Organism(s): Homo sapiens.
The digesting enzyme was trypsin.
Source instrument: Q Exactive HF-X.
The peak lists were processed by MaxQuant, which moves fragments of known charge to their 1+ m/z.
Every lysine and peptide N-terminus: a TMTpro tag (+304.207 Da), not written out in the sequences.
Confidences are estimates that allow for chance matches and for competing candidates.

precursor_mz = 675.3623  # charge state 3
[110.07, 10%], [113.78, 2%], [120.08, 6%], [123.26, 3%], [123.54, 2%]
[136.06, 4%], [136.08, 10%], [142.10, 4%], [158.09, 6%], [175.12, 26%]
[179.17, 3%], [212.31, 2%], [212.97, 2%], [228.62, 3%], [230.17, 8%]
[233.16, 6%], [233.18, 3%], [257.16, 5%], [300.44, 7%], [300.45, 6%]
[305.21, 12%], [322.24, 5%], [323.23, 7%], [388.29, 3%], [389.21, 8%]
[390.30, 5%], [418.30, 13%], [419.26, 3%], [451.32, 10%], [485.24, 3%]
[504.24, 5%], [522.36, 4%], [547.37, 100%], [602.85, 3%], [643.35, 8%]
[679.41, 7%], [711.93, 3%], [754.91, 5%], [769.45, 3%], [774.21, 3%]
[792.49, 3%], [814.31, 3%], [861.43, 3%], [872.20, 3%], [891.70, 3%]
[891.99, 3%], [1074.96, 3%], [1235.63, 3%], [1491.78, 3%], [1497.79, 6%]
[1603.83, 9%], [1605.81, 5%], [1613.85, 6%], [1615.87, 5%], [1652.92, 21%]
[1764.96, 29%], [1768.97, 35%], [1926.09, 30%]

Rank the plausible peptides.
- LFNLS(+79.97)KEDDVR (prob. 0.99)

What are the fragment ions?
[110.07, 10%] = n/a, [113.78, 2%] = n/a, [120.08, 6%] = F immonium, [123.26, 3%] = n/a, [123.54, 2%] = n/a
[136.06, 4%] = n/a, [136.08, 10%] = n/a, [142.10, 4%] = n/a, [158.09, 6%] = y1-17, [175.12, 26%] = y1
[179.17, 3%] = n/a, [212.31, 2%] = n/a, [212.97, 2%] = n/a, [228.62, 3%] = n/a, [230.17, 8%] = n/a
[233.16, 6%] = n/a, [233.18, 3%] = n/a, [257.16, 5%] = y2-17, [300.44, 7%] = n/a, [300.45, 6%] = n/a
[305.21, 12%] = whole tag, [322.24, 5%] = n/a, [323.23, 7%] = n/a, [388.29, 3%] = n/a, [389.21, 8%] = y3
[390.30, 5%] = a1, [418.30, 13%] = b1, [419.26, 3%] = n/a, [451.32, 10%] = n/a, [485.24, 3%] = n/a
[504.24, 5%] = y4, [522.36, 4%] = n/a, [547.37, 100%] = n/a, [602.85, 3%] = n/a, [643.35, 8%] = n/a
[679.41, 7%] = b3, [711.93, 3%] = b7-98^2, [754.91, 5%] = y10-98^2, [769.45, 3%] = b8-98^2, [774.21, 3%] = n/a
[792.49, 3%] = b4, [814.31, 3%] = n/a, [861.43, 3%] = n/a, [872.20, 3%] = n/a, [891.70, 3%] = n/a
[891.99, 3%] = n/a, [1074.96, 3%] = n/a, [1235.63, 3%] = n/a, [1491.78, 3%] = n/a, [1497.79, 6%] = n/a
[1603.83, 9%] = n/a, [1605.81, 5%] = n/a, [1613.85, 6%] = n/a, [1615.87, 5%] = n/a, [1652.92, 21%] = b9-98
[1764.96, 29%] = n/a, [1768.97, 35%] = n/a, [1926.09, 30%] = n/a